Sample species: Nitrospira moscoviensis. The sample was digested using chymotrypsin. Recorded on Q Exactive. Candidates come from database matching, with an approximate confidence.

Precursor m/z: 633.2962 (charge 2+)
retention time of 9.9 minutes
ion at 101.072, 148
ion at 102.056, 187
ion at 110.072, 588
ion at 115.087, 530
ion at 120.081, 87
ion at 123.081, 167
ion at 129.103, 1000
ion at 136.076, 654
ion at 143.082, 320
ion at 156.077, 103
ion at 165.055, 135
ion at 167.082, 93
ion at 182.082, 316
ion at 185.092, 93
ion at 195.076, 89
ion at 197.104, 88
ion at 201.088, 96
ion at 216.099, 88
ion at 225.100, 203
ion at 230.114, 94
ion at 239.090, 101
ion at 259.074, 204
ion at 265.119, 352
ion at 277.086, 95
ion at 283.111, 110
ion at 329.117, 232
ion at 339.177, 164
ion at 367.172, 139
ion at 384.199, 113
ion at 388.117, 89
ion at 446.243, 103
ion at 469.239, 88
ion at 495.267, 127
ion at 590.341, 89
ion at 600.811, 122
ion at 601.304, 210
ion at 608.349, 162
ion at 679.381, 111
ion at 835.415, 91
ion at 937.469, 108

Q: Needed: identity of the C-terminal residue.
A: Tyrosine (Y)

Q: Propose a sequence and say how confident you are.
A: AASHKLAEEM[+15.9949]Y, 99%

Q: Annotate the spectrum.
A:
| m/z | ion |
|---|---|
| 182.082 | y(1) |
| 329.117 | y(2) |
| 143.082 | b(2) |
| 230.114 | b(3) |
| 367.172 | b(4) |
| 495.267 | b(5) |
| 608.349 | b(6) |
| 679.381 | b(7) |
| 937.469 | b(9) |
| 469.239 | b(9)^2+ |
| 265.119 | y(2)-CH4SO |
| 835.415 | y(7)-CH4SO |
| 590.341 | b(6)-H2O |
| 115.087 | a(2) |
| 339.177 | a(4) |
| 197.104 | int. SH-CO |
| 201.088 | int. AE |
| 225.100 | int. SH |
| 259.074 | int. EM[+15.9949]-H2O |
| 277.086 | int. EM[+15.9949] |
| 102.056 | imm(E) |
| 110.072 | imm(H) |
| 136.076 | imm(Y) |